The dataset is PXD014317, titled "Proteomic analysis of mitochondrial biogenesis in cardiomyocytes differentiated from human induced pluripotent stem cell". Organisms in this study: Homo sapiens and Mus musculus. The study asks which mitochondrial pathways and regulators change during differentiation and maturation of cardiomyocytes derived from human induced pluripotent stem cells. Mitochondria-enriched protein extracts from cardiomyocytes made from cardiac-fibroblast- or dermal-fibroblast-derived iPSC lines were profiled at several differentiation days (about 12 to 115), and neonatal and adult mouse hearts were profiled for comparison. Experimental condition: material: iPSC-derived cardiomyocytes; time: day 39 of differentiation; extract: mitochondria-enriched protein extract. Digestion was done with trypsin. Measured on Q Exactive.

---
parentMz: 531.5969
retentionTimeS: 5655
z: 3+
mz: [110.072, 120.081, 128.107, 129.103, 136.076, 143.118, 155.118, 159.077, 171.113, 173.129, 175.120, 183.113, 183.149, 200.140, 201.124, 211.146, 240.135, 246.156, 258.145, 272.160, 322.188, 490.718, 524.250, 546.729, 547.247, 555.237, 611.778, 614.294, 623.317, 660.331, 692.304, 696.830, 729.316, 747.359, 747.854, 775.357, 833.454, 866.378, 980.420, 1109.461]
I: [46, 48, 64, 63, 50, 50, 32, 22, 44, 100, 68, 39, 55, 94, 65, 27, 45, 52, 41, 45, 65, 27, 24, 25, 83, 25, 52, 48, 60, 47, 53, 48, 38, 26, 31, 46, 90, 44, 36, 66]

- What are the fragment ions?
  175.120 -> y1; 322.188 -> y2; 614.294 -> y4; 729.316 -> y5; 866.378 -> y6; 980.420 -> y7; 490.718 -> y7^2; 1109.461 -> y8; 555.237 -> y8^2; 611.778 -> y9^2; 696.830 -> y11^2; 747.359 -> y12^2; 201.124 -> b2; 258.145 -> b3; 546.729 -> y8-NH3^2; 183.113 -> b2-H2O; 240.135 -> b3-H2O; 173.129 -> a2; 143.118 -> int(GL-CO); 159.077 -> int(TG); 171.113 -> int(GL); 272.160 -> int(TGL); 110.072 -> imm. H; 120.081 -> imm. F; 136.076 -> imm. Y; 747.854 -> y12^2+i

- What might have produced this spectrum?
    VTGLIENHDYEFR, probability 99%

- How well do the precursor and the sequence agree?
  The deviation from the calculated m/z of 531.5950 is +3.6 ppm.

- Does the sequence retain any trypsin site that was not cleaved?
  It has none.

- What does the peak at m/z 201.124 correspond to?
  Peak m/z 201.124 -> b2: the first 2 residues (VT), charge 1+.